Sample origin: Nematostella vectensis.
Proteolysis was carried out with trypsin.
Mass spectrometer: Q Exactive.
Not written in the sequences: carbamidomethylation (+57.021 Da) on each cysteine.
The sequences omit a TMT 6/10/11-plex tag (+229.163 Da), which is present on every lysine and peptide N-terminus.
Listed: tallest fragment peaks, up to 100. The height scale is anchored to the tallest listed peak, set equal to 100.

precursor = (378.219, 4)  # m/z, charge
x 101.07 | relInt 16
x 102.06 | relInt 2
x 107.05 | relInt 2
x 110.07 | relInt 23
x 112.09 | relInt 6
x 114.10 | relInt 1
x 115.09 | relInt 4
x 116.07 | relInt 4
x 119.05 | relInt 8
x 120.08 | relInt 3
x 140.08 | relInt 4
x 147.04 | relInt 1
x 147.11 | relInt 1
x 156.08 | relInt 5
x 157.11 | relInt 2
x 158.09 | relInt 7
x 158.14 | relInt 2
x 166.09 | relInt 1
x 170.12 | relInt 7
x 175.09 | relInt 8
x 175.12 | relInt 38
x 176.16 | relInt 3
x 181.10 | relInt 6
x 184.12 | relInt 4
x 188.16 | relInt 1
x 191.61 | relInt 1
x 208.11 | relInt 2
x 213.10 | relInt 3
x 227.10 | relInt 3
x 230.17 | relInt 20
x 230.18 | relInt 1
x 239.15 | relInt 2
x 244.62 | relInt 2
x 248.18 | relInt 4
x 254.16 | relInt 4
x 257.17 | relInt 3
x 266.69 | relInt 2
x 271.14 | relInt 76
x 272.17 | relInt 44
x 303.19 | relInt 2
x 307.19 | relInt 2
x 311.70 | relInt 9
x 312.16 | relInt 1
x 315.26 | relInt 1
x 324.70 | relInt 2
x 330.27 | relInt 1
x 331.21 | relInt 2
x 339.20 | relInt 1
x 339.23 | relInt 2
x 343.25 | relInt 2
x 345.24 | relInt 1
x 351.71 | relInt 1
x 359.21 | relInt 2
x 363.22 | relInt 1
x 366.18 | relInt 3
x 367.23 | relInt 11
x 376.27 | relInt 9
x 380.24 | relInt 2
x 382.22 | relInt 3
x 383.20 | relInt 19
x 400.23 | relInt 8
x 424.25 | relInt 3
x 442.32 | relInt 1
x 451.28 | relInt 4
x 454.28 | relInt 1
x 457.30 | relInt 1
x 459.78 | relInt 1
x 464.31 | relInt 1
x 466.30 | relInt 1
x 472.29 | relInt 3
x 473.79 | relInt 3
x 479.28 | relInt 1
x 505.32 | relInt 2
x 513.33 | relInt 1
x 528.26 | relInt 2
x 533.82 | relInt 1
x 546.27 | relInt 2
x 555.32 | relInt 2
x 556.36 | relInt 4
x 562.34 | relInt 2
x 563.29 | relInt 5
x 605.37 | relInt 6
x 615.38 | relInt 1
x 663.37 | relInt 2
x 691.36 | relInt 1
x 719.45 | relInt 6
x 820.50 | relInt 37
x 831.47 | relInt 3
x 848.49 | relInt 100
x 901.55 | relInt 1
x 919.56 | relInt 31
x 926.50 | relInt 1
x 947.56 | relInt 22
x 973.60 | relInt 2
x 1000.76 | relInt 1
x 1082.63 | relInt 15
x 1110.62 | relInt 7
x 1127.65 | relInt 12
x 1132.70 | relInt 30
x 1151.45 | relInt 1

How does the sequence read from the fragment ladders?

The 4+ precursor at m/z 378.219 corresponds to a neutral mass of 1508.847 Da.

The y series is read from the C-terminus and starts from water plus a proton (19.018):
y1 175.12: +156.10 = R
y2 272.17: +97.05 = P
y3 400.23: +128.06 = Q
y4 563.29: +163.06 = Y
MH+ - last y ion: 946.56 = residues left unassigned

With a proton (1.007) as the starting point, the b ladder from the N-terminus reads:
b1 367.23: +366.22 = H with the terminal +229.16
b2 466.30: +99.07 = V
b4 719.45: +253.15 = maybe P + R; order not shown
b5 848.49: +129.04 = E
b6 947.56: +99.07 = V
b7 1110.62: +163.06 = Y
From the last b ion to the whole peptide (MH+ - H2O): 381.22 = residues left unassigned

Partial sequence: HV[253.15 Da]EVYQPR.

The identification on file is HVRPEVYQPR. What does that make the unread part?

253.15 Da is RP, whose residues add up to 253.154.
The whole peptide comes to 1508.841 Da, against 1508.847 measured.

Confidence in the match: 99%
Ion assignments: y1+ +R (175.12) | y2+ +P (272.17) | y3+ +Q (400.23) | y4+ +Y (563.29) | b1+ +H (367.23) | b1++ (184.12) | b2+ +V (466.30) | b3++ +R (311.70) | b4+ +P (719.45) | b5+ +E (848.49) | b6+ +V (947.56) | b7+ +Y (1110.62) | y1-H2O+ (157.11) | y1-NH3+ (158.09) | y2-H2O+ (254.16) | y3-H2O+ (382.22) | y3-NH3+ (383.20) | y4-NH3+ (546.27) | b3-NH3+ (605.37) | b3-NH3++ (303.19) | b4-NH3++ (351.71) | b5-NH3+ (831.47) | a1+ (339.23) | a5+ (820.50) | a6+ (919.56) | a7+ (1082.63) | internal PE (227.10) | imm(Q) (101.07) | imm(E) (102.06) | imm(H) (110.07) | imm(R-NH3) (112.09) | whole tag (230.17)